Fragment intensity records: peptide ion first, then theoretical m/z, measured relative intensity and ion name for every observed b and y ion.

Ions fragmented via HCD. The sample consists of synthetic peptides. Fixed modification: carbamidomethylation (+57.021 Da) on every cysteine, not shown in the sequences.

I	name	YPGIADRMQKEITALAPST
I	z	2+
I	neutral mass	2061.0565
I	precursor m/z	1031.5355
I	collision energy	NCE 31
Peak m/z, rel_int, annotation
207.098, 50, y2
261.123, 83, b2
304.150, 999, y3
318.145, 100, b3
375.187, 250, y4
431.229, 83, b4
645.319, 117, b11^2
701.861, 83, b12^2
752.385, 83, b13^2
773.394, 83, b7
787.903, 549, b14^2
844.445, 466, b15^2
879.964, 733, b16^2
1032.493, 166, b9
1160.588, 100, b10
1289.631, 100, b11
1402.715, 83, b12
1687.884, 117, b15
//

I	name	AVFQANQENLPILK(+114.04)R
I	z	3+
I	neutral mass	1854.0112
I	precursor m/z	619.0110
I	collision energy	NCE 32
Peak m/z, rel_int, annotation
171.113, 80, b2
175.119, 60, y1
318.181, 20, b3
370.742, 190, y5^2
417.257, 50, y2
427.285, 10, y6^2
446.240, 20, b4
517.277, 30, b5
530.341, 160, y3
631.320, 20, b6
643.425, 110, y4
740.478, 999, y5
759.378, 30, b7
853.562, 60, y6
888.421, 30, b8
967.605, 80, y7
1002.464, 30, b9
1096.647, 50, y8
1115.548, 10, b10
1224.706, 20, y9
1338.749, 20, y10
1409.786, 20, y11
//

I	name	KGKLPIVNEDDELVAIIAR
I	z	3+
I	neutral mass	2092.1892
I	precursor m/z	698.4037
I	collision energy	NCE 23
Peak m/z, rel_int, annotation
175.119, 100, y1
246.156, 170, y2
359.240, 260, y3
425.779, 180, b8^2
472.324, 360, y4
490.300, 190, b9^2
543.361, 999, y5
547.814, 150, b10^2
605.327, 220, b11^2
642.430, 819, y6
669.849, 869, b12^2
726.391, 839, b13^2
755.514, 380, y7
775.925, 500, b14^2
811.443, 300, b15^2
850.551, 210, b8
867.985, 180, b16^2
924.527, 70, b17^2
999.583, 170, y9
1114.610, 200, y10
1243.653, 140, y11
//

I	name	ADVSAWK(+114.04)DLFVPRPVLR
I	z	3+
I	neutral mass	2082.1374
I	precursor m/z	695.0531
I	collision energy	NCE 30
Peak m/z, rel_int, annotation
175.119, 90, y1
187.071, 80, b2
286.140, 110, b3
369.243, 70, y6^2
373.172, 60, b4
418.777, 50, y7^2
444.209, 40, b5
484.324, 20, y4
492.311, 60, y8^2
548.853, 250, y9^2
606.367, 360, y10^2
630.288, 30, b6
727.436, 589, y11^2
820.475, 859, y12^2
855.994, 789, y13^2
899.510, 999, y14^2
949.044, 110, y15^2
//

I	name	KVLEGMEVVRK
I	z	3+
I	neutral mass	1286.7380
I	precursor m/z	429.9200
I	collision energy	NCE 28
Peak m/z, rel_int, annotation
147.113, 276, y1
201.645, 53, y3^2
228.171, 43, b2
251.179, 361, y4^2
303.214, 181, y2
315.700, 85, y5^2
341.255, 53, b3
381.221, 96, y6^2
402.282, 935, y3
409.731, 181, y7^2
470.297, 64, b4
474.253, 266, y8^2
501.351, 999, y4
527.319, 574, b5
530.795, 691, y9^2
571.324, 74, b10^2
580.329, 553, y10^2
658.359, 340, b6
761.434, 106, y6
787.402, 255, b7
818.455, 531, y7
886.470, 32, b8
947.498, 404, y8
1060.582, 43, y9
//

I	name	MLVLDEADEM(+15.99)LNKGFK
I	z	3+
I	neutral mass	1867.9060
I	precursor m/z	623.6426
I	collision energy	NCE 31
Peak m/z, rel_int, annotation
147.113, 380, y1
245.132, 999, b2
294.181, 110, y2
344.200, 260, b3
351.203, 549, y3
549.268, 50, y9^2
584.787, 90, y10^2
593.341, 320, y5
649.308, 130, y11^2
706.425, 200, y6
706.822, 460, y12^2
763.364, 559, y13^2
812.898, 430, y14^2
853.460, 140, y7
869.440, 110, y15^2
982.503, 180, y8
1097.530, 300, y9
1168.567, 180, y10
1412.636, 190, y12
//

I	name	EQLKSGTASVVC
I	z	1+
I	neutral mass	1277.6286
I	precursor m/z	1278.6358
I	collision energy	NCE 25
Peak m/z, rel_int, annotation
258.108, 60, b2
371.193, 140, b3
499.287, 70, b4
586.320, 150, b5
643.341, 60, b6
744.389, 160, b7
780.356, 160, y8
815.426, 260, b8
902.458, 150, b9
908.451, 220, y9
1001.526, 609, b10
1021.535, 150, y10
1100.595, 999, b11
//

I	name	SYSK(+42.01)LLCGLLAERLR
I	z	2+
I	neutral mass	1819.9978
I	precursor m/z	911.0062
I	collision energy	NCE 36
Peak m/z, rel_int, annotation
175.119, 939, y1
251.103, 869, b2
288.203, 290, y2
444.304, 280, y3
508.240, 509, b4
544.306, 200, y9^2
600.848, 300, y10^2
621.324, 280, b5
657.390, 290, y11^2
742.443, 220, y12^2
785.958, 999, y13^2
867.490, 290, y14^2
927.573, 490, y8
1087.604, 719, y9
1200.688, 689, y10
1313.772, 609, y11
//

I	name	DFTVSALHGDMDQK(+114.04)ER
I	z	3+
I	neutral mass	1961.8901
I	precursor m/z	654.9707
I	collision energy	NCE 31
Peak m/z, rel_int, annotation
175.119, 80, y1
263.103, 280, b2
304.162, 50, y2
364.150, 130, b3
546.299, 40, y3
615.270, 579, y9^2
671.812, 160, y10^2
674.358, 130, y4
707.331, 140, y11^2
750.847, 959, y12^2
789.385, 60, y5
800.381, 480, y13^2
850.905, 999, y14^2
920.425, 120, y6
1035.452, 70, y7
1092.474, 430, y8
1229.533, 170, y9
1342.617, 30, y10
//

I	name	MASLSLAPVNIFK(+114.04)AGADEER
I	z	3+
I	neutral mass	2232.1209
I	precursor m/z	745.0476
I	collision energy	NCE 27
Peak m/z, rel_int, annotation
175.119, 30, y1
203.085, 150, b2
290.117, 170, b3
304.162, 30, y2
403.201, 30, b4
433.204, 30, y3
490.233, 30, b5
495.236, 40, y8^2
548.231, 30, y4
568.770, 60, y9^2
603.317, 20, b6
619.268, 30, y5
625.312, 20, y10^2
674.354, 50, b7
676.290, 210, y6
682.334, 80, y11^2
731.868, 50, y12^2
747.327, 270, y7
771.407, 30, b8
780.394, 999, y13^2
815.913, 619, y14^2
872.455, 210, y15^2
915.971, 430, y16^2
972.513, 90, y17^2
989.465, 120, y8
1016.029, 130, y18^2
1051.547, 20, y19^2
1097.602, 30, b11
1136.533, 160, y9
1249.617, 50, y10
1363.660, 70, y11
1559.781, 80, y13
//